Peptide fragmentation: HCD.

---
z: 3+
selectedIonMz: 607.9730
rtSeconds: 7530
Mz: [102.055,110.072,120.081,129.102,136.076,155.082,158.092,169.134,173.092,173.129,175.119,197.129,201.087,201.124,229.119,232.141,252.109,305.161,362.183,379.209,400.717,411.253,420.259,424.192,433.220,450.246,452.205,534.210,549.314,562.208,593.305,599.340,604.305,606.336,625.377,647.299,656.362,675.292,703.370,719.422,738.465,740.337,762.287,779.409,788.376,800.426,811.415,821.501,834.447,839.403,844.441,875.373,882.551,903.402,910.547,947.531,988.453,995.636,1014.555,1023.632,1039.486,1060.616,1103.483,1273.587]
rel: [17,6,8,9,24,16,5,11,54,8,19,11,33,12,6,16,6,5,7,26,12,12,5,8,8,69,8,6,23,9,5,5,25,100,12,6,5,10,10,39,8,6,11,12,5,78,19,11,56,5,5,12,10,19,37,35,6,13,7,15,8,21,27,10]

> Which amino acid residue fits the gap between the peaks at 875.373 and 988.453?
The gap equals 113.080 and corresponds to leucine or isoleucine (L/I), which has a residue mass of 113.084.

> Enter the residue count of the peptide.
16 amino acid residues.

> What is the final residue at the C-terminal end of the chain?
R, arginine.

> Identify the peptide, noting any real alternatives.
AEYM[Oxidation]NHLIDIGVAGFR, near certain

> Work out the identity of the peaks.
102.055 E immonium, 110.072 H immonium, 120.081 F immonium, 136.076 Y immonium, 158.092 y1-NH3, 173.092 a2, 175.119 y1, 201.087 b2, 201.124 int. ID-CO, 229.119 int. ID, 252.109 int. NH, 305.161 y2-NH3, 362.183 y3-NH3, 379.209 y3, 433.220 y4-NH3, 450.246 y4, 549.314 y5, 562.208 int. YM[Oxidation]NH, 599.340 y11++, 606.336 y6, 656.362 y12++, 719.422 y7, 762.287 b6, 779.409 y14-CH4SO++, 811.415 y14++, 834.447 y8, 875.373 b7, 947.531 y9, 988.453 b8, 1039.486 b9-CH4SO, 1060.616 y10, 1103.483 b9, 1273.587 b11

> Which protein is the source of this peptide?
Pancreatic alpha-amylase (AMY2A, P04746), residues 195 to 210; the same sequence is also encoded elsewhere (other genes: 4).

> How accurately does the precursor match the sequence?
The computed m/z is 607.9699; the error is therefore +5.1 ppm.